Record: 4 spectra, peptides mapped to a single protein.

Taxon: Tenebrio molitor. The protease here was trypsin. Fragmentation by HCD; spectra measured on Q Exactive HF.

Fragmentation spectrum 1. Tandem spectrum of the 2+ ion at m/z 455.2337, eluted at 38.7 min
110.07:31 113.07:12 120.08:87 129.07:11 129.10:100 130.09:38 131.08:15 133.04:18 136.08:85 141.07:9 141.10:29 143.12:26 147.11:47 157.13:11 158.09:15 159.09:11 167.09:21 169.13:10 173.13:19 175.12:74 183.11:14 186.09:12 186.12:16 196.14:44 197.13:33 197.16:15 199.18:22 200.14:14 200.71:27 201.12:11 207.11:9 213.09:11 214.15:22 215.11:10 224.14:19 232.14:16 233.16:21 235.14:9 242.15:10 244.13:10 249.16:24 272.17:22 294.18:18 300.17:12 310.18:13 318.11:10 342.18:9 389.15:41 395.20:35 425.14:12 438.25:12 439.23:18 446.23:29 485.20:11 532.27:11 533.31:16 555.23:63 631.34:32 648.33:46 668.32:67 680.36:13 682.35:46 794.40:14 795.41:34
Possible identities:
* QLLC(+57.02)YGR	high, 99%
Interpreted peaks: {"y1": 175.12, "y2": 232.14, "y3": 395.20, "y4": 555.23, "y5": 668.32, "b2": 242.15, "y1-NH3": 158.09, "y2-NH3": 215.11, "b2-H2O": 224.14, "a2": 214.15, "precursor-H2O++": 446.23, "imm C(cam)": 133.04, "imm Y": 136.08}

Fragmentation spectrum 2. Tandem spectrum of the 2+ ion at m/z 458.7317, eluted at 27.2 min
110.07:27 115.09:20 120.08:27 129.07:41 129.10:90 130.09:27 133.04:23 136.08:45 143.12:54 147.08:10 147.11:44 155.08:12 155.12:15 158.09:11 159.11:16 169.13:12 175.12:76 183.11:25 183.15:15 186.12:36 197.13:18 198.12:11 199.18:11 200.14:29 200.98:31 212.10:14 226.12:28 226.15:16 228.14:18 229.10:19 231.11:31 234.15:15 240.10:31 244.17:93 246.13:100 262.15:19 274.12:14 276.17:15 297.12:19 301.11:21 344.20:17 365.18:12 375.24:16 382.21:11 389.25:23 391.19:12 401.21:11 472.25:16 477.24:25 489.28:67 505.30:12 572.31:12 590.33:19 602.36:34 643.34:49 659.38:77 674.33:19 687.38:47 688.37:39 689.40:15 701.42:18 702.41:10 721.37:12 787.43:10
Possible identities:
* C(+57.02)LANDVPK	high, 99%
Interpreted peaks: {"y1": 147.11, "y2": 244.17, "y5": 572.31, "y6": 643.34, "b2": 274.12, "y1-H2O": 129.10, "y1-NH3": 130.09, "y2-H2O": 226.15, "a1": 133.04, "a2": 246.13, "int AND": 301.11}

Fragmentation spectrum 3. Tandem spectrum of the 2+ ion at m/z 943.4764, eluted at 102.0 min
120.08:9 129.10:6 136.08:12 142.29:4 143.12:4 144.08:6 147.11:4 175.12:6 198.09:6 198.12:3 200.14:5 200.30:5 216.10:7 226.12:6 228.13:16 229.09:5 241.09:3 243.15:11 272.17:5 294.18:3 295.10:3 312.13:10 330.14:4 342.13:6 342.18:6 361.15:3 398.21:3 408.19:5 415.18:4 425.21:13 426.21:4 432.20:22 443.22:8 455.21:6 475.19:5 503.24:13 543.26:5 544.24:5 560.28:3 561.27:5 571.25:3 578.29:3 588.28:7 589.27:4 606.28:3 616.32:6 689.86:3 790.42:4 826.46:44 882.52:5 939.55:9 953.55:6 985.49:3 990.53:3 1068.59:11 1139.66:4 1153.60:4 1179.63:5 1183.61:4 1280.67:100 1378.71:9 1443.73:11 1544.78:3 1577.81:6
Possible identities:
* LNNTYPDEIPILAPC(+57.02)R	high, 99%
Interpreted peaks: {"y1": 175.12, "y3": 432.20, "y4": 503.24, "y5": 616.32, "y7": 826.46, "y8": 939.55, "y9": 1068.59, "y10": 1183.61, "y11": 1280.67, "y12": 1443.73, "y13": 1544.78, "b2": 228.13, "b3": 342.18, "b4": 443.22, "y3-NH3": 415.18, "b4-H2O": 425.21, "b5-H2O": 588.28, "b5-NH3": 589.27, "a2": 200.14, "int NT-H2O": 198.09, "int NT": 216.10, "int NN": 229.09, "int NNT-H2O": 312.13, "int NNT": 330.14, "int PDE": 342.13, "int PDEI": 455.21, "imm Y": 136.08}

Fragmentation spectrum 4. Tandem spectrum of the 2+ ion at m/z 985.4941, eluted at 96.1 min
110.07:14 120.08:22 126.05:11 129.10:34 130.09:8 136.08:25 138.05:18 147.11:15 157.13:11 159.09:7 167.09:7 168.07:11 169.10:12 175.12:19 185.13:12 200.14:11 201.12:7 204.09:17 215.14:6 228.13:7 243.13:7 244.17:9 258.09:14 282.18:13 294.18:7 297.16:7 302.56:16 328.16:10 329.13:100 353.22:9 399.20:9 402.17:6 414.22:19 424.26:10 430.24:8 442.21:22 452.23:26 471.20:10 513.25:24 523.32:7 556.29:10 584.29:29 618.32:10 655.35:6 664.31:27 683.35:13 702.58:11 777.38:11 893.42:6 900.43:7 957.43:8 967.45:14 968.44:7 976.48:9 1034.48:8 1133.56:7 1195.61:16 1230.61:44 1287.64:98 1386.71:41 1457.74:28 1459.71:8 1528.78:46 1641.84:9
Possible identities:
* C(+57.02)PAIAAVGPVEQLPDYNR	high, 99%
Interpreted peaks: {"y1": 175.12, "y3": 452.23, "y5": 664.31, "y6": 777.38, "y8": 1034.48, "y9": 1133.56, "y10": 1230.61, "y11": 1287.64, "y12": 1386.71, "y13": 1457.74, "y14": 1528.78, "b2": 258.09, "b3": 329.13, "b4": 442.21, "b5": 513.25, "b6": 584.29, "b7": 683.35, "a4": 414.22, "a6": 556.29, "precursor-H2O++": 976.48, "int AI-CO": 157.13, "int PA": 169.10, "int AI": 185.13, "int AVG": 228.13, "int PAI": 282.18, "int PAIA": 353.22, "int PAIAA": 424.26, "int PAIAAV": 523.32, "imm Y": 136.08}

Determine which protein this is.
Mitochondrial-processing peptidase subunit beta (GEV33_005656, A0A8J6HE38).

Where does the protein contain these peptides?
CLANDVPK (665-672), LNNTYPDEIPILAPCR (783-798), QLLCYGR (945-951), CPAIAAVGPVEQLPDYNR (982-999).

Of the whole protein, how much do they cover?
Together they cover 49 out of 1077 residues (5%).